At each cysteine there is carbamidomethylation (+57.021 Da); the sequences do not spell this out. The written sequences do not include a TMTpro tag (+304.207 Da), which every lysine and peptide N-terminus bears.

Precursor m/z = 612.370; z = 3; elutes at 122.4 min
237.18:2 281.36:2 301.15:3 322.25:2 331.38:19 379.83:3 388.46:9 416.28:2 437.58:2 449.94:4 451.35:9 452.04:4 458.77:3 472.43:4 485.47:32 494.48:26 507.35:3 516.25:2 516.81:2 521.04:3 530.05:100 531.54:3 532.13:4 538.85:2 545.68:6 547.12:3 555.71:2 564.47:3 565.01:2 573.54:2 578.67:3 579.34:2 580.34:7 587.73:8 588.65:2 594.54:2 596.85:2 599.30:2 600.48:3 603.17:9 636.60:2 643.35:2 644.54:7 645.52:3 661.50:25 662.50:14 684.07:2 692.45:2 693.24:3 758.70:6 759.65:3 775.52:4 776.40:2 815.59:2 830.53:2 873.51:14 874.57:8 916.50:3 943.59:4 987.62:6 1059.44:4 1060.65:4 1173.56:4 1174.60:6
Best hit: VQLLDWN[Deamidated]PLK [0.90]
Elemental formula: C74[13C]14H141N15[15N]4O22
Explained intensity: 42%
Backbone bonds with an ion: 5 of 9
Order not fixed by the main ion series: V1-D5
Identified fragments: 451.35 = y(1)+; 564.47 = y(2)+; 661.50 = y(3)+; 331.38 = y(3)++; 873.51 = b(5)+; 530.05 = b(6)++; 1174.60 = b(7)+; 874.57 = b(5)+ 13C

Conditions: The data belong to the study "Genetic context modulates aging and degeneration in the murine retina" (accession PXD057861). Organism: Mus musculus. The sample: material: retina; mixed conditions: nine mouse strains at 4, 12 and 18 months, both sexes, plus pooled carrier channel. Protease for the digest: trypsin. These are CID spectra acquired on Orbitrap Eclipse. Low-resolution MS/MS; allow 0.5 m/z on fragment masses.